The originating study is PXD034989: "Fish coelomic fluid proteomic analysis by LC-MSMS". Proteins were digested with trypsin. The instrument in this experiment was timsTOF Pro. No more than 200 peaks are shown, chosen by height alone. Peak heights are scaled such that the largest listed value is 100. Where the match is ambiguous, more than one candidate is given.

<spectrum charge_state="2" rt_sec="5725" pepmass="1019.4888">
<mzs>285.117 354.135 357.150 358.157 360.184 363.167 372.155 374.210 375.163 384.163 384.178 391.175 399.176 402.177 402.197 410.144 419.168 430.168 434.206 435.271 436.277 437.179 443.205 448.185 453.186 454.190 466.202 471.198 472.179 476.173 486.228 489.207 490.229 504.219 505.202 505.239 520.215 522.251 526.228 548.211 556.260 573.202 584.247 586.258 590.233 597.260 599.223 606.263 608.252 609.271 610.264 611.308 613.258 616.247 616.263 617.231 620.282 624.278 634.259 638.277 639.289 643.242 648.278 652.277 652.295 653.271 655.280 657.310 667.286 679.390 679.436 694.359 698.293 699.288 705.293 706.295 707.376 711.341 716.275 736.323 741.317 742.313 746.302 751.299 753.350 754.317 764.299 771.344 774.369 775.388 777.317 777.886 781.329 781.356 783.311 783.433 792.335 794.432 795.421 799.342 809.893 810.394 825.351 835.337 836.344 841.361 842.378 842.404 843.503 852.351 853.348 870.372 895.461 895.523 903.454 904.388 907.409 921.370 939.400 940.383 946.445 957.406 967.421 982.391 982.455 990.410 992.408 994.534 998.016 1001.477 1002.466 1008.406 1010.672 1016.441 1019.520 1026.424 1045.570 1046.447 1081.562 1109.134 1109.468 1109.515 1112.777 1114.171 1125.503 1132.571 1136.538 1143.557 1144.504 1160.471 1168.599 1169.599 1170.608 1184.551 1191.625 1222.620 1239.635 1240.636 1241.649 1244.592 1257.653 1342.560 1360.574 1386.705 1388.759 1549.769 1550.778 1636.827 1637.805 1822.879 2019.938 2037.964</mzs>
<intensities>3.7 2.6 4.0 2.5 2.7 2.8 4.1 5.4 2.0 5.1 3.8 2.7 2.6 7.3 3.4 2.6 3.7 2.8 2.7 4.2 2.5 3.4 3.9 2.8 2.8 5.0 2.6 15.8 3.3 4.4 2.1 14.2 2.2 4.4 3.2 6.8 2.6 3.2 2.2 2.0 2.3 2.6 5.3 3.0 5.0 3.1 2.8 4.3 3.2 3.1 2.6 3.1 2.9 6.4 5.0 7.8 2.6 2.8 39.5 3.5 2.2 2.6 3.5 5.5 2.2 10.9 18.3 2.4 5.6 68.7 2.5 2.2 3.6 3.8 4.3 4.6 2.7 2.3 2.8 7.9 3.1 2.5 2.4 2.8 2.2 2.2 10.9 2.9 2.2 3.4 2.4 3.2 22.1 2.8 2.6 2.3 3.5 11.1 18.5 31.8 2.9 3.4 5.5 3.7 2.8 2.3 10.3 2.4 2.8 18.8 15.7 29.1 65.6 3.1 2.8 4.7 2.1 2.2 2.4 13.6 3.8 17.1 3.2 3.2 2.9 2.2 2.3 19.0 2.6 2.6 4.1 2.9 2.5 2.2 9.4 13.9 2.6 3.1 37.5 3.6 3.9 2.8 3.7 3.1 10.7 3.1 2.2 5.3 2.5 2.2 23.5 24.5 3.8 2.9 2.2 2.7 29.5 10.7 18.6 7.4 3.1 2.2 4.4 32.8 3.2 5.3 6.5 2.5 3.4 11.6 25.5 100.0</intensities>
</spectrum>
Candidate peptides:
1) NTWSYFASSVTDPFLFR (99%)
Modifications: none; Molecular formula: C97H132N22O27; Calculated mass: 2036.9632 Da; Precursor error: -0.1 ppm; Matched intensity: 57%; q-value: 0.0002; Precursor neutral mass: 2036.963 Da; Stretches of unproven order: N1-T2, T11-D12, P13-F14, L15-R17
Peak labels:
  435.271 y3
  679.390 y5
  895.461 y7
  994.534 y8
  1081.562 y9
  1168.599 y10
  1239.635 y11
  1386.705 y12
  1549.769 y13
  775.388 y13^2
  1822.879 y15
  402.177 b3
  489.207 b4
  652.277 b5
  799.342 b6
  870.372 b7
  957.406 b8
  1222.620 y11-NH3
  809.893 y14-H2O^2
  810.394 y14-NH3^2
  384.163 b3-H2O
  471.198 b4-H2O
  472.179 b4-NH3
  634.259 b5-H2O
  781.329 b6-H2O
  939.400 b8-H2O
  940.383 b8-NH3
  1026.424 b9-H2O
  1125.503 b10-H2O
  1342.560 b12-NH3
  624.278 a5
  771.344 a6
  842.378 a7
  2037.964 precursor
  375.163 int(TWS)
  419.168 int(WSY-H2O)
  437.179 int(WSY)
  584.247 int(WSYF)
  436.277 y3 iso1
  1169.599 y10 iso1
  1170.608 y10 iso2
  1240.636 y11 iso1
  1550.778 y13 iso1